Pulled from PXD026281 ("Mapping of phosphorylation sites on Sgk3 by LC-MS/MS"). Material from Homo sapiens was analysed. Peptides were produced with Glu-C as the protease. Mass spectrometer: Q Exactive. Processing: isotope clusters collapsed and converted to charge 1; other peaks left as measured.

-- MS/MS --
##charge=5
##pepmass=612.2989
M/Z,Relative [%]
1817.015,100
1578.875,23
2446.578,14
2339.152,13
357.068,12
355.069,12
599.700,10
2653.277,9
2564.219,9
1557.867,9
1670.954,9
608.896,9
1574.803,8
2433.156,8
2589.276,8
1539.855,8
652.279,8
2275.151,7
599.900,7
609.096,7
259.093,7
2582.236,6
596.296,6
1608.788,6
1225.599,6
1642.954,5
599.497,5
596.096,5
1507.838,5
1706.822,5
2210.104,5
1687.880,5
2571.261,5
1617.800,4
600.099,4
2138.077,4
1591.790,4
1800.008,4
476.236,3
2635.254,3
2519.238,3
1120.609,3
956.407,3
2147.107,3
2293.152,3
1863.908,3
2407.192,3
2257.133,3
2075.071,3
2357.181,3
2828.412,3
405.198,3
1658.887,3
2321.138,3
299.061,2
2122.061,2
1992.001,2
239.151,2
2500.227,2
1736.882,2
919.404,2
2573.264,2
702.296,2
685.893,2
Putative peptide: HNERDRRIYANM(+31.99)FKKFAEQDAKEE
Reliability: speculative, 35%
Alternatives: none of these [fair, 65%]
Assigned peaks: b18 2339.152 | b21 2653.277 | b20-H2O 2564.219 | prec-NH3^5+ 608.896 | b5 652.279 | prec-NH3^5+ 13C 609.096 | y2-H2O 259.093 | b20 2582.236 | b19-NH3^2+ 1225.599 | b17 2210.104 | y4 476.236 | b21-H2O 2635.254 | b14 1863.908 | y3 405.198 | b18-H2O 2321.138 | b16-NH3 2122.061 | b15 1992.001 | y8 919.404 | y6-NH3 702.296